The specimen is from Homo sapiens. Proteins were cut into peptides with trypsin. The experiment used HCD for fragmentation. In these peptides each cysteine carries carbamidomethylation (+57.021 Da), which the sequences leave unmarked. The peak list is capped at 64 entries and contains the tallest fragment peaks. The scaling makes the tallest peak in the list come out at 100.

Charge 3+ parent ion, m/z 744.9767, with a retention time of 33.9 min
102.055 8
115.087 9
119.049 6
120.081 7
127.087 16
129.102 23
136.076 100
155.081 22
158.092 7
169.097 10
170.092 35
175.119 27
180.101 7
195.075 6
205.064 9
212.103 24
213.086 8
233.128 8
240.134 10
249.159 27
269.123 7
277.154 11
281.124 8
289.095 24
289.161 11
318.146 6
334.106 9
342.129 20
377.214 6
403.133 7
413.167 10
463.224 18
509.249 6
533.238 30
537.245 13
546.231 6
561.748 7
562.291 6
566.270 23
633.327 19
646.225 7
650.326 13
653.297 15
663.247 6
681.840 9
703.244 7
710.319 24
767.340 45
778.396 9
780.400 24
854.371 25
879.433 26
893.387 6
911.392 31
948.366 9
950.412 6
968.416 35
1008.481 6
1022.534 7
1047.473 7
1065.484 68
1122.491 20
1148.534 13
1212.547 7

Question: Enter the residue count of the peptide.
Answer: 25 amino acid residues.

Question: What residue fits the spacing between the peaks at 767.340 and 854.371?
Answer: Between the peaks lies a gap of 87.031, matching serine (S), for which the residue mass is 87.032.

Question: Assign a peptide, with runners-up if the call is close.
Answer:
1. (carb)-NMGGPYGGGNYGPGGSGGSGGYGGR (confident)

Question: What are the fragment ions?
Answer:
m/z 136.076: imm. Y
m/z 767.340: y9
m/z 968.416: y12
m/z 911.392: y11
m/z 533.238: y13^2+
m/z 175.119: y1
m/z 854.371: y10
m/z 212.103: int. GGP
m/z 289.095: b2
m/z 710.319: y8
m/z 566.270: y6
m/z 155.081: int. GP
m/z 1122.491: y14
m/z 127.087: int. GP-28
m/z 653.297: y7
m/z 289.161: y3
m/z 948.366: b10
m/z 703.244: b7-17
m/z 561.748: y14^2+
m/z 269.123: int. GPGG
m/z 158.092: y1-17
m/z 403.133: b4
m/z 646.225: b6-17
m/z 950.412: y12-18
m/z 546.231: int. PYGGGN
m/z 318.146: y7-18^2+
m/z 509.249: y5
m/z 663.247: b6
m/z 893.387: y11-18